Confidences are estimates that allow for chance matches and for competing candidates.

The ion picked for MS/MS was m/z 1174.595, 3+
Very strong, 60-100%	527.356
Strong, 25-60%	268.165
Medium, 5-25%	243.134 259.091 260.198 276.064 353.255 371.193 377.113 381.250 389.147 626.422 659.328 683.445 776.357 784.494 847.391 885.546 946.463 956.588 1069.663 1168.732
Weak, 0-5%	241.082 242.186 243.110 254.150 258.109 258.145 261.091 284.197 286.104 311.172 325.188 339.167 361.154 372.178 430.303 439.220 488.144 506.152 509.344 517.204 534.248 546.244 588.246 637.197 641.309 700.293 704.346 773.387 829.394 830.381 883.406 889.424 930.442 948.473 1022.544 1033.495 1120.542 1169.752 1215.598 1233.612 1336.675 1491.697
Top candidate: LEQYGGQAVSSIEELMETC[+57.0215]DIVIATTGVPGLIK
P(correct): 0.99
Modified residues: carbamidomethylation on C19
Elemental formula: C153H253N37O53S2
Monoisotopic mass: 3520.7681 Da
Share of listed intensity explained: 73%
Bonds covered: 17 of 32
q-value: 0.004
Source protein: NAD-dependent malic enzyme 1 (mleA, P54572)
Measured neutral mass: 3520.763 Da
Residues whose order the peaks leave open: L1-E2, Y4-Q7, S11-I12, L15-I21, I23-A24, G30-L31, I32-K33
Assigned peaks:
241.082	internal EE-H2O
242.186	y2-H2O
243.110	internal GGQ
243.134	b2
254.150	internal GVP
258.109	internal EQ
258.145	internal AVS
259.091	internal EE
260.198	y2
261.091	internal ME
268.165	internal PGL
276.064	internal C[+57.0215]D
284.197	internal VIA
311.172	internal GVPG
371.193	b3
372.178	internal IEE
377.113	internal TC[+57.0215]D
381.250	internal PGLI
389.147	internal C[+57.0215]DI
430.303	y4
506.152	internal ETC[+57.0215]D
527.356	y5
626.422	y6
683.445	y7
776.357	b7
784.494	y8
847.391	b8
885.546	y9
946.463	b9
1033.495	b10
1069.663	y11
1168.732	y12
1215.598	b12-H2O
1233.612	b12
1491.697	b14

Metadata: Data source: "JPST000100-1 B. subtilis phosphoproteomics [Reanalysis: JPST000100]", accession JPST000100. The sample material stems from Bacillus subtilis. The sample: extract: phosphopeptide enrichment. Proteolysis: trypsin. What were the spectra measured on? TripleTOF 5600.